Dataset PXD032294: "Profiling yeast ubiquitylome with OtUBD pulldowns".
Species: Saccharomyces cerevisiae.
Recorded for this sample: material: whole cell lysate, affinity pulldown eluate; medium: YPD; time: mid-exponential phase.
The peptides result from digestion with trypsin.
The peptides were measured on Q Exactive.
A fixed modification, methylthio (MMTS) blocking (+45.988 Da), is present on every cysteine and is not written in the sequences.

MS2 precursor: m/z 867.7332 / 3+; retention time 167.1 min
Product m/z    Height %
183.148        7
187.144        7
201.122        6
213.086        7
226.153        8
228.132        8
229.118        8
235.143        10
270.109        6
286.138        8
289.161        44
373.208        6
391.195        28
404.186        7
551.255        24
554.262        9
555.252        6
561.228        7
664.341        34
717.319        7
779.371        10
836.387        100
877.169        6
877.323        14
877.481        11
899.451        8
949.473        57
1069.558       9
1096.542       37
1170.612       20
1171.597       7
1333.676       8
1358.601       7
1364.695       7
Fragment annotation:
int. LD-CO: 201.12
int. DP: 213.09
int. VQ: 228.13
int. LD: 229.12
a2: 235.14
int. LGD: 286.14
y3: 289.16
b3: 391.20
y4: 404.19
y5: 551.26
b4: 554.26
int. PDSNF: 561.23
y6: 664.34
b5: 717.32
y7: 779.37
y8: 836.39
y9: 949.47
y10: 1096.54
b11: 1358.60
Top hit: YVQYYLDPDSNFFLGDLFDGGR, probability 0.99
Molecular formula: C122H165N27O37
Calculated mass: 2600.1860 Da
Error: -3.1 ppm
Cleavages seen: 12 of 21
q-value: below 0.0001
Protein's organism: Saccharomyces cerevisiae
Stretches of unproven order: Y1-Q3, L6-N11, G20-R22